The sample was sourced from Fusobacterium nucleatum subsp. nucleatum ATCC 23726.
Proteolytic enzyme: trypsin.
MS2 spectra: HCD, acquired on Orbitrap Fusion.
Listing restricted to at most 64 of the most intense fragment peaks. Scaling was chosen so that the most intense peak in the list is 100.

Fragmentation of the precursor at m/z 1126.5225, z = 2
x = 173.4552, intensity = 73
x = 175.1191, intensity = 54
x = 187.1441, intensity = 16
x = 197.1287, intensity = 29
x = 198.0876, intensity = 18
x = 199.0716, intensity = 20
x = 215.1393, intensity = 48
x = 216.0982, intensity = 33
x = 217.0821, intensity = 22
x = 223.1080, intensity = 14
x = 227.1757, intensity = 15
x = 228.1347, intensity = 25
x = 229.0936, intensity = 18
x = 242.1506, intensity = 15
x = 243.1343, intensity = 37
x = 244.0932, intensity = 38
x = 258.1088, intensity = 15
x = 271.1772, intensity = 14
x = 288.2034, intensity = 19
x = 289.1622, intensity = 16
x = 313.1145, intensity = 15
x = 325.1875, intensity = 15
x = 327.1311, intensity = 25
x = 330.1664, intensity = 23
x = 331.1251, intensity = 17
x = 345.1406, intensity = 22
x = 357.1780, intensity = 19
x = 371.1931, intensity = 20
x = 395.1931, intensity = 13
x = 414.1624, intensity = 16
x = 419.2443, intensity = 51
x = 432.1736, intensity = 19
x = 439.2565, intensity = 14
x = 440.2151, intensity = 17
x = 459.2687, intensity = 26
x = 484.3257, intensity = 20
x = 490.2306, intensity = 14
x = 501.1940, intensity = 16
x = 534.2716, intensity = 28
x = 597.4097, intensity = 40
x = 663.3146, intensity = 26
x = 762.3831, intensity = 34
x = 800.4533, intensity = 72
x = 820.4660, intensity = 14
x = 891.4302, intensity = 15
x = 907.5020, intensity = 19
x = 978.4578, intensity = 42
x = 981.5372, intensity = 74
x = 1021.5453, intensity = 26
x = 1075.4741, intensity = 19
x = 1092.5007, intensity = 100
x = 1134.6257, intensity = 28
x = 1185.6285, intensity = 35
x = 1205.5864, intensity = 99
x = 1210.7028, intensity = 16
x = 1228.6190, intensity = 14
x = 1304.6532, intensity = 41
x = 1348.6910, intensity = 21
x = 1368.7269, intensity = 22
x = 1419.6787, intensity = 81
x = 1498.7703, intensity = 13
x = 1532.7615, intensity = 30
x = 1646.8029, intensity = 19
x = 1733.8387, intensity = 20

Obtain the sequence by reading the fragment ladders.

Precursor m/z = 1126.5225, charge = 2+, neutral mass = 2251.030 Da.

y-ion series, C-terminus onward, starting at 19.018 (water plus a proton):
y1 175.1191: +156.1013 = R
y2 288.2034: +113.0843 = L/I
y3 419.2443: +131.0409 = M
y4 534.2716: +115.0273 = D
y5 663.3146: +129.0430 = E
y6 762.3831: +99.0685 = V
y7 891.4302: +129.0471 = E
y8 978.4578: +87.0276 = S
y9 1092.5007: +114.0429 = N
y10 1205.5864: +113.0857 = L/I
y11 1304.6532: +99.0668 = V
y12 1419.6787: +115.0255 = D
y13 1532.7615: +113.0828 = L/I
y14 1646.8029: +114.0414 = N
y15 1733.8387: +87.0358 = S
Last y ion to whole peptide (MH+): 518.20 = a gap (residues unknown)

The b series goes from the N-terminus, and its starting value is a proton (1.007):
b2 217.0821: +216.0748 = possibly D + T, or E + S
b3 331.1251: +114.0430 = N
b4 432.1736: +101.0485 = T

Given the precursor mass, the b ion at 432.1736 and the y ion at 1733.8387 break bonds that are 87.03 apart: S

From these steps alone: {216.0748}NTSSNLDVLNSEVEDMLR. Leu and Ile weigh the same, so both are written L.

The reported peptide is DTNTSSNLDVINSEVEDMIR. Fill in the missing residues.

The gap of 216.0748 is DT, calculated 216.075.
Whole peptide: calculated 2251.027 Da, measured 2251.030.

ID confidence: firm, 99%
Peak labels: y9 (1092.5007), y10 (1205.5864), y12 (1419.6787), y1 (175.1191), y3 (419.2443), y8 (978.4578), y11 (1304.6532), y6 (762.3831), int TN (216.0982), y13 (1532.7615), y4 (534.2716), y5 (663.3146), int NL (228.1347), b2 (217.0821), b2-H2O (199.0716), y15 (1733.8387), y14 (1646.8029), y9-NH3 (1075.4741), y2 (288.2034), b4 (432.1736), int TN-H2O (198.0876), b3 (331.1251), b4-H2O (414.1624), b5-H2O (501.1940), b3-H2O (313.1145), y7 (891.4302), y2-NH3 (271.1772)